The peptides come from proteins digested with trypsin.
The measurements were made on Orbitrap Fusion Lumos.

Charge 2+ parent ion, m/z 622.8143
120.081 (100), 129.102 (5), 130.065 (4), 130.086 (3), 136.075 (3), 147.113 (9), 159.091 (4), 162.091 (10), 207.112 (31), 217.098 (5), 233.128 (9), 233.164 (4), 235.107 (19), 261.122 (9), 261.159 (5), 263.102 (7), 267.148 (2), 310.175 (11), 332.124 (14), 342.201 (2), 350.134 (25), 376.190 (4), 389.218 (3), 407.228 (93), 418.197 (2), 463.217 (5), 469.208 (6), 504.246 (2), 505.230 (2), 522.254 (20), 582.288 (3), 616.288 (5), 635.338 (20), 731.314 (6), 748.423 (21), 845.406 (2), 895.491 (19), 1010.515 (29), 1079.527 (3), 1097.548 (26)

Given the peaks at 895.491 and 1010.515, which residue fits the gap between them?
The separation is 115.024, consistent with aspartate (D) at residue mass 115.027.

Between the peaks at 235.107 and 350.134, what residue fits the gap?
The spacing of 115.027 matches aspartate (D), whose residue mass is 115.027.

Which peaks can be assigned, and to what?
  147.113 y1 +K
  310.175 y2 +Y
  407.228 y3 +P
  522.254 y4 +D
  635.338 y5 +L
  748.423 y6 +L
  895.491 y7 +F
  1010.515 y8 +D
  1097.548 y9 +S
  235.107 b2 +FS
  350.134 b3 +D
  129.102 y1-H2O
  130.086 y1-NH3
  389.218 y3-H2O
  504.246 y4-H2O
  505.230 y4-NH3
  217.098 b2-H2O
  332.124 b3-H2O
  207.112 a2
  233.128 int(PY-CO)
  233.164 int(FL-CO)
  261.122 int(PY)
  261.159 int(FL)
  263.102 int(DF)
  342.201 int(LLD)
  463.217 int(SDFL)
  120.081 Imm-F
  136.075 Imm-Y

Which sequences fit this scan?
FSDFLLDPYK, probability 99%

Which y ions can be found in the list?
y1, y2, y3, y4, y5, y6, y7, y8 and y9.